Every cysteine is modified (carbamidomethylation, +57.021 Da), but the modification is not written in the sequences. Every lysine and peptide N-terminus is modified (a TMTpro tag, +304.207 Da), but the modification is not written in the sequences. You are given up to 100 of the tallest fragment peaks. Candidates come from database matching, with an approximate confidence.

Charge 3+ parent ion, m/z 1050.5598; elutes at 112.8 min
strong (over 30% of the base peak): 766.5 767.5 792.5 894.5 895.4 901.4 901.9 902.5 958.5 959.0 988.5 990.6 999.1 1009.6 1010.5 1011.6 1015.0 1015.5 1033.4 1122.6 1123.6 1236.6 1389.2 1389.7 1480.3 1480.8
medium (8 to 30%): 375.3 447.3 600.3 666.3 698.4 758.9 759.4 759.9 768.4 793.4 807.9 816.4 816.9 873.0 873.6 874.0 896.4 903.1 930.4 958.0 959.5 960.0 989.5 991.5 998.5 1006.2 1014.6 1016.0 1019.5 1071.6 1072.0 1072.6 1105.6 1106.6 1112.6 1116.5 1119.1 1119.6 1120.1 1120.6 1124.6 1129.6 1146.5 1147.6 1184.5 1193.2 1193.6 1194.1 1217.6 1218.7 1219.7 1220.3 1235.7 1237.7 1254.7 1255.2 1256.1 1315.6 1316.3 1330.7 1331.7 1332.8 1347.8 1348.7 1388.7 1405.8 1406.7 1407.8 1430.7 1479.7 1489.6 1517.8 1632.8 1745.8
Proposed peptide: AAGGCAPVGTALDADLGLLLDQPFFTVR
How sure: almost certain, 99%
Modified residues: only the fixed ones | Calculated monoisotopic mass: 3148.6552 Da | Bond coverage: 15 of 27 | From protein: Knr4/Smi1-like domain-containing protein (KY5_3320c, A0A291Q9U5) | Position in protein: 187-214 | Protein's organism: Streptomyces formicae | Order not fixed by the main ion series: A1-A2, G3-A6, P7-V8, G9-A11, D13-A14, P23-F25, T26-R28
Peak assignments:
375.3: y3
766.5: y6
894.5: y7
1009.6: y8
1122.6: y9
1235.7: y10
1405.8: y12
759.9: y13^2
447.3: b2
792.5: b6
988.5: b8
1217.6: b11
1330.7: b12
759.4: b14^2
816.4: b15^2
873.0: b16^2
901.9: b17^2
1015.0: b19^2
1071.6: b20^2
1105.6: y9-NH3
1218.7: y10-NH3
1119.6: b21-H2O^2
958.0: b18^2 or y17-H2O^2
793.4: b6 M+1
895.4: y7 M+1
989.5: b8 M+1

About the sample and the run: Taxonomy: Streptomyces formicae. The sample: material: whole-cell biomass; medium: SFM agar; time: 5 days growth. The digestion used trypsin. MS2 spectra: CID, acquired on Orbitrap Eclipse. Expect fragment mass errors of up to 0.5 m/z.